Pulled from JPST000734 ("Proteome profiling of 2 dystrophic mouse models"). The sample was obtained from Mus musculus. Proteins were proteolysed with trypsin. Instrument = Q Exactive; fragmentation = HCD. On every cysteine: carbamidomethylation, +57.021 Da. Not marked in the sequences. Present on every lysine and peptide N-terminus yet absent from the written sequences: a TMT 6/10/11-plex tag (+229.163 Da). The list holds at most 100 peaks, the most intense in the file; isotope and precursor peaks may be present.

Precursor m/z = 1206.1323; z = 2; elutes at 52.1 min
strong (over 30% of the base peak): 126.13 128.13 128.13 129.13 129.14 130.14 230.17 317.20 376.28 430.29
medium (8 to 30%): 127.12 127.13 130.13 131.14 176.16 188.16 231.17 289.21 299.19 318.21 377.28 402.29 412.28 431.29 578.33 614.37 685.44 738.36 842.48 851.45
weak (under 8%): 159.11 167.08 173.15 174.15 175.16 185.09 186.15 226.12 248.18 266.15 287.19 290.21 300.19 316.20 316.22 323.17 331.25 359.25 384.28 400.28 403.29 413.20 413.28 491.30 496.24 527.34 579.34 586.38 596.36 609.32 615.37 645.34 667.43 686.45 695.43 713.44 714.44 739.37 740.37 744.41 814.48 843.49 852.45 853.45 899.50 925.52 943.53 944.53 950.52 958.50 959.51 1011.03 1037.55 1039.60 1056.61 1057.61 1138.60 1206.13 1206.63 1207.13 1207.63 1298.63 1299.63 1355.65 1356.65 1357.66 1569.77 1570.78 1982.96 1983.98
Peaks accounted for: 376.28 = y1 +K, 491.30 = y2 +D, 578.33 = y3 +S, 738.36 = y4 +C, 851.45 = y5 +I, 950.52 = y6 +V, 1037.55 = y7 +S, 1138.60 = y8 +T, 1298.63 = y9 +C, 1355.65 = y10 +G, 1569.77 = y12 +TL, 317.20 = b1 +S, 430.29 = b2 +L, 527.34 = b3 +P, 614.37 = b4 +S, 713.44 = b5 +V, 842.48 = b6 +E, 943.53 = b7 +T, 1056.61 = b8 +L, 359.25 = y1-NH3, 412.28 = b2-H2O, 596.36 = b4-H2O, 695.43 = b5-H2O, 925.52 = b7-H2O, 289.21 = a1, 402.29 = a2, 586.38 = a4, 685.44 = a5, 814.48 = a6, 1206.13 = p^2, 167.08 = int. PS-H2O, 185.09 = int. PS, 300.19 = int. SVI, 413.20 = int. PSVE, 230.17 = tag ion, 126.13 = tag reporter, 127.12 = tag reporter, 127.13 = tag reporter, 128.13 = tag reporter, 128.13 = tag reporter, 129.13 = tag reporter, 129.14 = tag reporter, 130.13 = tag reporter, 130.14 = tag reporter, 131.14 = tag reporter, 231.17 = tag ion iso1, 290.21 = a1 iso1, 318.21 = b1 iso1, 377.28 = y1 iso1, 403.29 = a2 iso1, 413.28 = b2-H2O iso1, 431.29 = b2 iso1, 579.34 = y3 iso1, 615.37 = b4 iso1, 686.45 = a5 iso1, 714.44 = b5 iso1, 739.37 = y4 iso1, 740.37 = y4 iso2, 843.49 = b6 iso1, 852.45 = y5 iso1, 853.45 = y5 iso2, 944.53 = b7 iso1, 1057.61 = b8 iso1, 1206.63 = p^2 iso1, 1207.13 = p^2 iso2, 1207.63 = p^2 iso3, 1299.63 = y9 iso1, 1356.65 = y10 iso1, 1357.66 = y10 iso2, 1570.78 = y12 iso1
Suggested sequence: SLPSVETLGCTSVICSDK
Est. probability: 99%
Bonds covered: 17 of 17; Order not fixed by the main ion series: none